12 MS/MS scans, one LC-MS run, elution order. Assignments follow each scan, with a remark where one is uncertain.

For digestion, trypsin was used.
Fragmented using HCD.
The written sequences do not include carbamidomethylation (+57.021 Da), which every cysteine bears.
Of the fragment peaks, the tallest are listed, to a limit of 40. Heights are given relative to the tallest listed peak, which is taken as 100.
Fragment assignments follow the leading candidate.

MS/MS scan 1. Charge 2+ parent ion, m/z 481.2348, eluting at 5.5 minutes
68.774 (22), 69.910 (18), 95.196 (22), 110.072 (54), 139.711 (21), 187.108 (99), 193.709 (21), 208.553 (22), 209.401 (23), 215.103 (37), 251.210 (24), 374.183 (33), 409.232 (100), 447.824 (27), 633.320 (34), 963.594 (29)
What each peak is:
mz,ion
409.232,y3 +PHR
633.320,y5 +SH
374.183,y6²⁺ +N
215.103,b2 +DV
187.108,a2
110.072,imm(H)
Top candidate: DVNSHPHR
Confidence: 0.90
PTMs: none; Molecular formula: C39H60N16O13; Precursor error: +2.6 ppm; Explained intensity: 61%; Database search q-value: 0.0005

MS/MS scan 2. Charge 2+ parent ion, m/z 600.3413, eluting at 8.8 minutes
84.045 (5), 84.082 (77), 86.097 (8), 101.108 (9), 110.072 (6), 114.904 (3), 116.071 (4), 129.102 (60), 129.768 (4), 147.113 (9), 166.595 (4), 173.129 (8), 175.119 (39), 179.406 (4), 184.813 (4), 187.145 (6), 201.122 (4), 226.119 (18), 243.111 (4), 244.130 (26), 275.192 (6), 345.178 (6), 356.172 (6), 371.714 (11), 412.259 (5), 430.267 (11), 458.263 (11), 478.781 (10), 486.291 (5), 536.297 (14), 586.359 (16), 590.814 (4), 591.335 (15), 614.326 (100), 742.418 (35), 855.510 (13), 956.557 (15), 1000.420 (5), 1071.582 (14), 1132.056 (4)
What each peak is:
mz,ion
175.119,y1 +R
614.326,y5
742.418,y6 +K
371.714,y6²⁺
855.510,y7 +I
956.557,y8 +T
478.781,y8²⁺
1071.582,y9 +D
536.297,y9²⁺
244.130,b2 +KD
345.178,b3 +T
458.263,b4 +I
586.359,b5 +K
226.119,b2-H2O
101.108,a1
430.267,a4
591.335,prec-H2O²⁺
84.045,imm(Q-NH3)
84.082,imm(K-NH3)
86.097,imm(L/I)
Top candidate: KDTIKPQVDR
Confidence: 0.99
PTMs: none; Molecular formula: C51H90N16O17; Precursor error: +0.9 ppm; Explained intensity: 74%; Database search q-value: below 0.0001

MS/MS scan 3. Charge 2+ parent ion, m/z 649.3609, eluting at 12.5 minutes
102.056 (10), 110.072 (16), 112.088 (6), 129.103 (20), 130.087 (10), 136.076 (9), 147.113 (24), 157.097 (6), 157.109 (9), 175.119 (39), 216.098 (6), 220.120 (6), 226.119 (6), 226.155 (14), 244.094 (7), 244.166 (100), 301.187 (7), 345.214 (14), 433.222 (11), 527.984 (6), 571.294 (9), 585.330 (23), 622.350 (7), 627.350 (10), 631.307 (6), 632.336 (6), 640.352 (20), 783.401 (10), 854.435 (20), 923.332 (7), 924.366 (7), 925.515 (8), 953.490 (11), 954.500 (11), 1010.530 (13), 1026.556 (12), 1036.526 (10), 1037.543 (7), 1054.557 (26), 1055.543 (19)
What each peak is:
mz,ion
147.113,y1 +K
244.166,y2 +P
345.214,y3 +T
783.401,b7
854.435,b8 +A
1054.557,b10 +VT
129.103,y1-H2O
130.087,y1-NH3
226.155,y2-H2O
1026.556,y10-H2O
640.352,prec-H2O²⁺
102.056,imm(E)
112.088,imm(R-NH3)
Top candidate: RPVAETEAVTPK
Confidence: 0.90
PTMs: none; Molecular formula: C56H96N16O19; Precursor error: +2.7 ppm; Explained intensity: 50%; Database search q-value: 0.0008

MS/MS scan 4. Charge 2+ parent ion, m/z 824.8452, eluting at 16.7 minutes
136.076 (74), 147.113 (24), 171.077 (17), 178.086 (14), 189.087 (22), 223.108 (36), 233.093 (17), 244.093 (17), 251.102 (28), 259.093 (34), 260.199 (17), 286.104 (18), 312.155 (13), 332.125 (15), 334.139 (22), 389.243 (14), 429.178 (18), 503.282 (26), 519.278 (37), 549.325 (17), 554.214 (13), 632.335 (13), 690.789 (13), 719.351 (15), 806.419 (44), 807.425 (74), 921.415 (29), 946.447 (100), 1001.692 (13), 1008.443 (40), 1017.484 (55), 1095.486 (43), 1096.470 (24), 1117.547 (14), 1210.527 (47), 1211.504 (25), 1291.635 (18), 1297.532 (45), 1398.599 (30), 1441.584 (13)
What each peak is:
mz,ion
147.113,y1 +K
260.199,y2 +L
389.243,y3 +E
503.282,y4 +N
632.335,y5 +E
719.351,y6 +S
921.415,y8 +DS
1008.443,y9 +S
1095.486,y10 +S
1210.527,y11 +D
1297.532,y12 +S
1398.599,y13 +T
251.102,b2 +YS
554.214,b5 +TSD
690.789,y13-H2O²⁺
233.093,b2-H2O
334.139,b3-H2O
223.108,a2
171.077,ST-H2O internal
189.087,ST internal
244.093,EN internal
136.076,imm(Y)
Top candidate: YSTSDSSDSSENELK
Confidence: 0.99
PTMs: none; Molecular formula: C65H101N17O33; Precursor error: +0.7 ppm; Explained intensity: 52%; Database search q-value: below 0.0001

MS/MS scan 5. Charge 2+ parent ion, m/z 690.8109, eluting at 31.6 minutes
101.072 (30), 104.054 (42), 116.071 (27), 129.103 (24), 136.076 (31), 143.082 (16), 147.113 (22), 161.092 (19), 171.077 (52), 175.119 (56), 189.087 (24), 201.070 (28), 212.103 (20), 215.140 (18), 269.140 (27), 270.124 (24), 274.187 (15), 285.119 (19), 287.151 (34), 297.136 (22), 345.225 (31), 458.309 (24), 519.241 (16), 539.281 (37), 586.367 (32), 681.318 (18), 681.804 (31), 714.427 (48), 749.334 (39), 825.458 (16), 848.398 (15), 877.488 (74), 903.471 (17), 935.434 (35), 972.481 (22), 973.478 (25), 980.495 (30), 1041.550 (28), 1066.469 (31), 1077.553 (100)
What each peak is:
mz,ion
147.113,y1 +K
519.241,y4 +DQE
749.334,y6 +TE
848.398,y7 +V
935.434,y8 +S
1066.469,y9 +M
129.103,y1-H2O
297.136,b2-H2O
101.072,a1
287.151,a2
681.804,prec-H2O²⁺
104.054,imm(M)
Top candidate: QWMSVTEDQEK
Confidence: 0.99
PTMs: none; Molecular formula: C58H89N15O22S; Precursor error: +3.3 ppm; Explained intensity: 28%; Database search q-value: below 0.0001

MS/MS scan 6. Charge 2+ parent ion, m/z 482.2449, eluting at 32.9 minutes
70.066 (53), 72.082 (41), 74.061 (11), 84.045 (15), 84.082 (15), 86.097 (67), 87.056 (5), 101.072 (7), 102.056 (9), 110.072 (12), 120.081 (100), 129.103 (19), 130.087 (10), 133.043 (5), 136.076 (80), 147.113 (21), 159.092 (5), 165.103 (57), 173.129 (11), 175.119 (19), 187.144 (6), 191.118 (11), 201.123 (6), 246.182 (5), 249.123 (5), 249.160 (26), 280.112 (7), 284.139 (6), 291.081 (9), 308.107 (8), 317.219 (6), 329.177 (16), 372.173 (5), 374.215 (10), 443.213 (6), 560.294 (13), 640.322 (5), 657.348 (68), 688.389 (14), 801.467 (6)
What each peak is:
mz,ion
147.113,y1 +K
246.182,y2 +V
329.177,b3 +TLN
129.103,y1-H2O
130.087,y1-NH3
74.061,a1
187.144,a2
72.082,imm(V)
84.045,imm(E-H2O)
84.082,imm(K-NH3)
86.097,imm(L/I)
87.056,imm(N)
102.056,imm(E)
Top candidate: TLNMEEVK
Confidence: 0.65

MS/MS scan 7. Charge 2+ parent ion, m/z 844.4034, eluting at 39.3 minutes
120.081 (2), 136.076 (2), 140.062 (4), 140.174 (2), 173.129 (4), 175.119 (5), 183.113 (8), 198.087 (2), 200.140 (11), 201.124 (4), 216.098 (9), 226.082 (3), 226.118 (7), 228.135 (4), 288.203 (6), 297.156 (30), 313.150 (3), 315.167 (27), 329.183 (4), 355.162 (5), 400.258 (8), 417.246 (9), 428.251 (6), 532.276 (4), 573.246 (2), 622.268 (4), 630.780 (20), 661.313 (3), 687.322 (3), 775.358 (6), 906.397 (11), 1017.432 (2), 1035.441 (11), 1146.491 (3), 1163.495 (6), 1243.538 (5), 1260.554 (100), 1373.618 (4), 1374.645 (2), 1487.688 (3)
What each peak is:
mz,ion
175.119,y1 +R
288.203,y2 +L
417.246,y3 +E
532.276,y4 +D
661.313,y5 +E
775.358,y6 +N
906.397,y7 +M
1035.441,y8 +E
1163.495,y9 +Q
1260.554,y10 +P
630.780,y10²⁺
687.322,y11²⁺ +L
1487.688,y12 +N
201.124,b2 +VT
315.167,b3 +N
428.251,b4 +L
1017.432,y8-H2O
573.246,y9-H2O²⁺
622.268,y10-NH3²⁺
183.113,b2-H2O
297.156,b3-H2O
173.129,a2
400.258,a4
198.087,TN-H2O internal
200.140,NL-CO internal
216.098,TN internal
226.118,PQ internal
228.135,NL internal
329.183,TNL internal
355.162,PQE internal
Top candidate: VTNLPQEMNEDELR
Confidence: 0.99
PTMs: none; Molecular formula: C69H114N20O27S; Precursor error: +2.3 ppm; Explained intensity: 92%; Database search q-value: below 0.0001

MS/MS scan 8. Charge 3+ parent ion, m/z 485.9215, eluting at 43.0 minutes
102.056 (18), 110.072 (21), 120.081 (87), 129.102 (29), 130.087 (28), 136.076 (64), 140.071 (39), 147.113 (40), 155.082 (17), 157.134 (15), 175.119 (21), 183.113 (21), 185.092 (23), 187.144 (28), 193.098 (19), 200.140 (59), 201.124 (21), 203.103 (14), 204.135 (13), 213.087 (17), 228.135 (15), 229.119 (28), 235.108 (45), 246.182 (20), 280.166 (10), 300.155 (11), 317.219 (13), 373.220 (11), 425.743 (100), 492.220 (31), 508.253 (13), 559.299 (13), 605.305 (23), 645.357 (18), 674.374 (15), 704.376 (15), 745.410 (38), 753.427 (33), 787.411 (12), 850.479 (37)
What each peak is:
mz,ion
147.113,y1 +K
246.182,y2 +V
753.427,y7
850.479,y8 +P
425.743,y8²⁺
129.102,y1-H2O
130.087,y1-NH3
213.087,b2-H2O
102.056,a1
203.103,a2
492.220,PGAEH internal
605.305,PGAEHI internal
110.072,imm(H)
120.081,imm(F)
Top candidate: ETLDFPGAEHIVK
Confidence: 0.90
PTMs: none; Molecular formula: C66H102N16O21; Precursor error: +1.5 ppm; Explained intensity: 45%; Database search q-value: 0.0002

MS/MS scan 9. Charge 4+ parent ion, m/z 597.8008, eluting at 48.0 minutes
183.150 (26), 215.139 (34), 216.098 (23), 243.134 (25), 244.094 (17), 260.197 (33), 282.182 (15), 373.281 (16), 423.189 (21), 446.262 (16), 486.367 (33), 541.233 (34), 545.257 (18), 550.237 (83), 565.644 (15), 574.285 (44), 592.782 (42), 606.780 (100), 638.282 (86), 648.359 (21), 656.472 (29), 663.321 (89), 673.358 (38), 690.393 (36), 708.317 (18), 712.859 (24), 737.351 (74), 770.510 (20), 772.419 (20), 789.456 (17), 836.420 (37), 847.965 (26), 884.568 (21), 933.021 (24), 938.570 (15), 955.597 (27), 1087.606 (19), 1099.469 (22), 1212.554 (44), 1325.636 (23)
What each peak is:
mz,ion
423.189,y3 +M[Oxidation]EK
638.282,y5 +SQ
737.351,y6 +V
836.420,y7 +V
1099.469,b9
550.237,b9²⁺
1212.554,b10 +L
606.780,b10²⁺
1325.636,b11 +L
663.321,b11²⁺
712.859,b12²⁺ +V
574.285,y5-CH4SO
673.358,y6-CH4SO
772.419,y7-CH4SO
541.233,b9-H2O²⁺
216.098,SQ internal
Top candidate: MMHTRPEESLLVQVVSQM[Oxidation]EK
Confidence: 0.90
PTMs: oxidation on M18; Molecular formula: C100H170N28O33S3; Precursor error: +3.9 ppm; Explained intensity: 57%; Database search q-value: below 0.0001

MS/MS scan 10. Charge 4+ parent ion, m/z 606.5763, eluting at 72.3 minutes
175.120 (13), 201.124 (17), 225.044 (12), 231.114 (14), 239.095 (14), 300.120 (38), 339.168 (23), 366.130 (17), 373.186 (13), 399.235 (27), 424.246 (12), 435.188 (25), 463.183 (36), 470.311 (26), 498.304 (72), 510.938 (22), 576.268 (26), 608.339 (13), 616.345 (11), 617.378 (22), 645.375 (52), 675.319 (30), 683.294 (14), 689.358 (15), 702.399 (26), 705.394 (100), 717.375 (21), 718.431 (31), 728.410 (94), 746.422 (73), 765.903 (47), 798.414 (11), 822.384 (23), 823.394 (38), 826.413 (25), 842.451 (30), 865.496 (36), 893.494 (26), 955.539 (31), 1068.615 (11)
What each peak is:
mz,ion
608.339,y5
705.394,y6 +P
842.451,y7 +H
955.539,y8 +L
1068.615,y9 +I
616.345,y10²⁺ +Y
717.375,y12²⁺ +SD
765.903,y13²⁺ +P
510.938,y13³⁺
399.235,b3 +REI
498.304,b4 +V
645.375,b5 +F
746.422,b6 +T
893.494,b7 +F
728.410,b6-H2O
470.311,a4
617.378,a5
865.496,a7
300.120,PSD internal
366.130,SDY internal
373.186,PFQ internal
463.183,PSDY internal
576.268,PSDYI internal
Top candidate: REIVFTFPSDYILHPFQSVK
Confidence: 0.99
PTMs: none; Molecular formula: C116H171N27O30; Precursor error: +3.1 ppm; Explained intensity: 71%; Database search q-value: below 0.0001

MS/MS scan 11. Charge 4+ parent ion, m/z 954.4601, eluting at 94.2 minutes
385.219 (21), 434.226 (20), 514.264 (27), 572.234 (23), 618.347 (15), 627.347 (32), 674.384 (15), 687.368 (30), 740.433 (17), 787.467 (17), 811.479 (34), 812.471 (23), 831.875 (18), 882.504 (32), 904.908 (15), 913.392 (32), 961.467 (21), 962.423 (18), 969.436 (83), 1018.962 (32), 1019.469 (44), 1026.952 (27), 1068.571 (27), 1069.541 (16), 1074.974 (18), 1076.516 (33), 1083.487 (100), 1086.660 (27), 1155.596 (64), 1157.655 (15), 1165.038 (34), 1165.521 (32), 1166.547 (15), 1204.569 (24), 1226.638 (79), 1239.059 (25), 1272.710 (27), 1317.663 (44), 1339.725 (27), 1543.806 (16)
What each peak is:
mz,ion
385.219,y3 +HTK
514.264,y4 +E
627.347,y5 +I
740.433,y6 +I
811.479,y7 +A
882.504,y8 +A
1068.571,y10 +DA
1155.596,y11 +S
1226.638,y12 +A
1339.725,y13 +I
904.908,b16²⁺
969.436,b17²⁺ +E
1018.962,b18²⁺ +V
1083.487,b19²⁺ +E
1074.974,b19-NH3²⁺
1019.469,b18²⁺ iso1
Top candidate: LPDNNSTTRPFDSTDFEVEYFIASDAAAIIEHTK
Confidence: 0.90
PTMs: none; Molecular formula: C169H252N42O59; Precursor error: +2.7 ppm; Explained intensity: 54%; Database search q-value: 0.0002

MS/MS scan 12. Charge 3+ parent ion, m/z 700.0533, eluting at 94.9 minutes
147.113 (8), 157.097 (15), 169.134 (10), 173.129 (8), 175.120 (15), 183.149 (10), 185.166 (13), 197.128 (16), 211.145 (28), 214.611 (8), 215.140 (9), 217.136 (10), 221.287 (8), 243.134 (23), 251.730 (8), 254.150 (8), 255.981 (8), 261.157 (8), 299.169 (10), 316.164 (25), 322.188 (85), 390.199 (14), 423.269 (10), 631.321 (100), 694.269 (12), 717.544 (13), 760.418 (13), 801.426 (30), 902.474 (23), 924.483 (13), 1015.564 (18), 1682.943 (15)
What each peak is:
mz,ion
175.120,y1 +R
322.188,y2 +F
631.321,y5 +PPD
316.164,y5²⁺
801.426,y7 +GI
902.474,y8 +T
1015.564,y9 +L
157.097,b2 +GV
169.134,PV-CO internal
183.149,PL-CO internal
197.128,PV internal
211.145,PL internal
215.140,LT internal
243.134,LE internal
Top candidate: GVLEFPVPLMLTGIPPDFR
Confidence: 0.90
PTMs: none; Molecular formula: C100H156N22O25S; Precursor error: +2.3 ppm; Explained intensity: 68%; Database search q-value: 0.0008